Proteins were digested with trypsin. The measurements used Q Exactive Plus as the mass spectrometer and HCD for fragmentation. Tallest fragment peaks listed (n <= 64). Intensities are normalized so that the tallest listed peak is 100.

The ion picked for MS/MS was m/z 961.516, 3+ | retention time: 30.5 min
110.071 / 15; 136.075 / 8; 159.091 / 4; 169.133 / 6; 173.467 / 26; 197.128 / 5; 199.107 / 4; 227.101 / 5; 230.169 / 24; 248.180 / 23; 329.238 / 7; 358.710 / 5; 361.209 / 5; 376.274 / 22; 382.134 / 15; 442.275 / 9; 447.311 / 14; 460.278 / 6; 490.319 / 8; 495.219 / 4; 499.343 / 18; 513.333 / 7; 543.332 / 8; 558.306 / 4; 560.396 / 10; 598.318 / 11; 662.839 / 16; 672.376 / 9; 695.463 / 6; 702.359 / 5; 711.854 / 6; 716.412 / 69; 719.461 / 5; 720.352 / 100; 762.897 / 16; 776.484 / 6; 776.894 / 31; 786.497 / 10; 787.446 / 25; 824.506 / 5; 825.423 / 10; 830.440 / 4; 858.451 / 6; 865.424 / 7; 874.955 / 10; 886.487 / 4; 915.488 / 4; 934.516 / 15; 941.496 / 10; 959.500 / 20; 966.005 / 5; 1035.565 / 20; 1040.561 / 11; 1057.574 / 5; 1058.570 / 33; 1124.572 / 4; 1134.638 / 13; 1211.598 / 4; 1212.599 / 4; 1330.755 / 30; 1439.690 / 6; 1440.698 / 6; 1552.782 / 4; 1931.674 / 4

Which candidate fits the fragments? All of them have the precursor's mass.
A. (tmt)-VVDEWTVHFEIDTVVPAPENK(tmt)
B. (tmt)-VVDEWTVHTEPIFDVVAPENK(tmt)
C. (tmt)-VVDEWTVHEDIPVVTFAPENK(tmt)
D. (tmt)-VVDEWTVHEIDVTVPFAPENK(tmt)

The answer is C. Matched b and y ions stand at 12 for A, 12 for B, 23 for C and 17 for D.

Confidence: 0.99
What each peak is: imm(H) 110.071, imm(W) 159.091, PV-CO internal 169.133, PV internal 197.128, PE-CO internal 199.107, PE internal 227.101, tag ion 230.169, b1 329.238, y4^2 358.710, y1 376.274, HED internal 382.134, y2 490.319, HEDI internal 495.219, b3 543.332, b8^2 598.318, b9^2 662.839, b4 672.376, y4 716.412, b10^2 720.352, b11^2 776.894, y5 787.446, b12^2 825.423, b5 858.451, b13^2 874.955, b14-H2O^2 915.488, y6 934.516, b6-H2O 941.496, b6 959.500, b15-H2O^2 966.005, y7 1035.565, b7-H2O 1040.561, b7 1058.570, y8 1134.638, y10 1330.755, b10 1439.690, b10+i 1440.698, b11 1552.782